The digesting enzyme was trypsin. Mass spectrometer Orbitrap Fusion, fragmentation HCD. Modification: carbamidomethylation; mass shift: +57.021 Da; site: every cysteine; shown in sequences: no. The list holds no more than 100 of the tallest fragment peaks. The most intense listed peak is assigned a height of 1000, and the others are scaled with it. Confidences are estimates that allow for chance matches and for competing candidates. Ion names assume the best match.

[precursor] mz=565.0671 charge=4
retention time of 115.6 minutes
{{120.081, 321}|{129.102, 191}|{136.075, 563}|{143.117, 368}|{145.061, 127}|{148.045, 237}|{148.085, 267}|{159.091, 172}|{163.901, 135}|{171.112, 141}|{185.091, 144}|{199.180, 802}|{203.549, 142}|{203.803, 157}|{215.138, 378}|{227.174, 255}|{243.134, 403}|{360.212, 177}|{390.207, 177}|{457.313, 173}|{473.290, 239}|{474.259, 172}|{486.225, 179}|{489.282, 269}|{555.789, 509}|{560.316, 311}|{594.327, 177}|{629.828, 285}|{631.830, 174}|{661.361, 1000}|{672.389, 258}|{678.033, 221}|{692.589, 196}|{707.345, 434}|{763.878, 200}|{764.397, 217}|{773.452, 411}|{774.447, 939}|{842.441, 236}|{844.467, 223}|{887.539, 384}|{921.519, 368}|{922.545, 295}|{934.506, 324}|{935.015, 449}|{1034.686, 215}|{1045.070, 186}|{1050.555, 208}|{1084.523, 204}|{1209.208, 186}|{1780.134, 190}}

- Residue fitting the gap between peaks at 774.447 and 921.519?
  For a gap of 147.072, the match is phenylalanine (F), with residue mass 147.068.

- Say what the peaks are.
  390.207: y_3 +QSR, 489.282: y_4 +V, 560.316: y_5 +A, 661.361: y_6 +T, 774.447: y_7 +I, 921.519: y_8 +F, 1050.555: y_9 +E, 594.327: y_15 3+, 934.506: y_16 2+ +S, 227.174: b_2 +LL, 199.180: a_2, 120.081: F immonium, 136.075: Y immonium, 935.015: y_16 2+ M+1

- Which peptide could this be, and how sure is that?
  {"LLYSVQRPLHEFITAVQSR": "firm, 99%"}

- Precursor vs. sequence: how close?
  Since the calculated m/z is 565.0667, the error works out to +0.6 ppm.

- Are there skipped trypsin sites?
  Zero.

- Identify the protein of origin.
  Condensin-2 complex subunit G2 (NCAPG2, Q86XI2), residues 979 to 997.

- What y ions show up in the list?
  y3, y4, y5, y6, y7, y8, y9, y15 and y16.